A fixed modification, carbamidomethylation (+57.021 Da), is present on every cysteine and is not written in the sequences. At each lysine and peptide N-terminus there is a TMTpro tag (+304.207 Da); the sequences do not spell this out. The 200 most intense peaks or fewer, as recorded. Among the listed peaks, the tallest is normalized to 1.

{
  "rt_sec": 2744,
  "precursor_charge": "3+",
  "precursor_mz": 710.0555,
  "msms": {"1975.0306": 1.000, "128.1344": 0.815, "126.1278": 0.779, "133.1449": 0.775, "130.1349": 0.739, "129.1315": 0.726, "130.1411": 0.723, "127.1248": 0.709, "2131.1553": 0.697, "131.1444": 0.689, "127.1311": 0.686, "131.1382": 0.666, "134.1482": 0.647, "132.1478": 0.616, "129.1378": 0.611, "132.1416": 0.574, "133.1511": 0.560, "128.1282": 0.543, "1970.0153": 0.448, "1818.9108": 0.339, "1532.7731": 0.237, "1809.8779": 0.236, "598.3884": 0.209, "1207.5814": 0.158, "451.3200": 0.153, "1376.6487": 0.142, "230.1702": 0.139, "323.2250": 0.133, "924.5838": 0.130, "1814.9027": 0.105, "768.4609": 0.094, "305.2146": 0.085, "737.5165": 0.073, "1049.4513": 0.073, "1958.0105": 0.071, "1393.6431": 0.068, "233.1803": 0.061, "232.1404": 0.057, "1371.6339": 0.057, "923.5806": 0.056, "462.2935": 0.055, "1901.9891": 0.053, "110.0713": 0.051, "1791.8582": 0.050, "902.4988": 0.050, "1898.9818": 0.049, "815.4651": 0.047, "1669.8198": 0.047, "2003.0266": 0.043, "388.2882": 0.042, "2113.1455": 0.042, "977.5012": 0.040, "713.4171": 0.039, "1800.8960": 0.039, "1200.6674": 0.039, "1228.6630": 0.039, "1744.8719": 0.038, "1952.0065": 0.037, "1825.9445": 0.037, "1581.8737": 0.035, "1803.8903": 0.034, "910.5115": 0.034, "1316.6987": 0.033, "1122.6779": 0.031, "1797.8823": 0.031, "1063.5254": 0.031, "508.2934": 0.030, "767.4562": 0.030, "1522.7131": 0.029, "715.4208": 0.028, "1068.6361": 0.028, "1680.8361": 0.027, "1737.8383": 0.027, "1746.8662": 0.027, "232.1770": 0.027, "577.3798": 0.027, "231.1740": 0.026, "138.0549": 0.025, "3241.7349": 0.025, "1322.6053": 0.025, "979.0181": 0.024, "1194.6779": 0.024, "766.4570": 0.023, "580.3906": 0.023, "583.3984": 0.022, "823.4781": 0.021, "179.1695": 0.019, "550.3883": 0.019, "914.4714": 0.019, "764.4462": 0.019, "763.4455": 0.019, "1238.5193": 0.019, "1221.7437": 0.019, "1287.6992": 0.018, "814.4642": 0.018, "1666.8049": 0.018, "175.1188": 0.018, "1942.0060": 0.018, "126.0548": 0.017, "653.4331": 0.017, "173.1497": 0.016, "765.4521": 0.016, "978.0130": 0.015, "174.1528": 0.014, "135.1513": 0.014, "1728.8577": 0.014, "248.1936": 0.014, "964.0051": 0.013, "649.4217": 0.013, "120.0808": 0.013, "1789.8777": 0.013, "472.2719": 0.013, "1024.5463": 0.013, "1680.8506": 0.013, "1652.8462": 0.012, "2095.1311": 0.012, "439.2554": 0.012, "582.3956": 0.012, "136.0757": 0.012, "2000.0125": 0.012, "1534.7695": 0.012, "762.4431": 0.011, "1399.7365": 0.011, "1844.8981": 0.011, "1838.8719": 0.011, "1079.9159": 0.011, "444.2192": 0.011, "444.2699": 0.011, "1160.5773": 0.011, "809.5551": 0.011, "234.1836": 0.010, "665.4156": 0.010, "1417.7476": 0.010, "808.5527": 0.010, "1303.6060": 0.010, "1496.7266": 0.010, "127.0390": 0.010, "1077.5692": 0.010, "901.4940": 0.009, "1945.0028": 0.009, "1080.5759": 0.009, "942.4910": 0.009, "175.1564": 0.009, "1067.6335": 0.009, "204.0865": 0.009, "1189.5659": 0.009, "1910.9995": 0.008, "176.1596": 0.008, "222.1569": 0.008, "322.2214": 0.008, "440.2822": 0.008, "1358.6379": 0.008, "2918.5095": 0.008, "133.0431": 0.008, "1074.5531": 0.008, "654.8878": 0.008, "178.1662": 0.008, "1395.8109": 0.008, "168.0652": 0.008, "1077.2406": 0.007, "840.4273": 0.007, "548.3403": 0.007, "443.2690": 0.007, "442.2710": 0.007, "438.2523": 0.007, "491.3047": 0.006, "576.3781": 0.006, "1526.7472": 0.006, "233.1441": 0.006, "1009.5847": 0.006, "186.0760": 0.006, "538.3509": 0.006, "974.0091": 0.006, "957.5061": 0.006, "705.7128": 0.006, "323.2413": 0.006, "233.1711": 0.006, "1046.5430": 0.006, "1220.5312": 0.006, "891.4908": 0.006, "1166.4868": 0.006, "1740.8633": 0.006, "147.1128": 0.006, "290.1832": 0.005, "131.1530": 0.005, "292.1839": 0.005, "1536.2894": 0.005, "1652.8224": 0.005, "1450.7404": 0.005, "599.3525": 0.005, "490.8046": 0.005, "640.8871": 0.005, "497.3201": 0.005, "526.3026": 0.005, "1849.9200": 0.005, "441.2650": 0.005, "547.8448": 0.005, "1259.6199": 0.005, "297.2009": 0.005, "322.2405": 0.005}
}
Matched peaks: 451.32: y1 +K | 598.39: y2 +F | 713.42: y3 +D | 814.46: y4 +T | 901.49: y5 +S | 737.52: b1 +K | 808.55: b2 +A | 923.58: b3 +D | 462.29: b3++ | 490.80: b4++ +G | 1067.63: b5 +S | 120.08: imm F | 133.04: imm C(cam) | 305.21: cleaved tag | 126.13: reporter | 127.12: reporter | 127.13: reporter | 128.13: reporter | 128.13: reporter | 129.13: reporter | 129.14: reporter | 130.13: reporter | 130.14: reporter | 131.14: reporter | 131.14: reporter | 132.14: reporter | 132.15: reporter | 133.14: reporter | 133.15: reporter | 134.15: reporter | 135.15: reporter
Sequence: KADGSCSTDFK
Posterior probability: 0.90
Alternative assignments: none close
Calculated mass: 2127.1452 Da
Mass error: -0.2 ppm
Share of listed intensity explained: 63%
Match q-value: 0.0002

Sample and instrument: In terms of species, the sample is from Rattus norvegicus. Experimental condition: material: hippocampus; time: young adult (8 weeks old at start); tmt mix: ethanol gavage and water gavage rats; fraction: 6. Proteins were cut into peptides with trypsin. Mass spectrometer used: Q Exactive HF.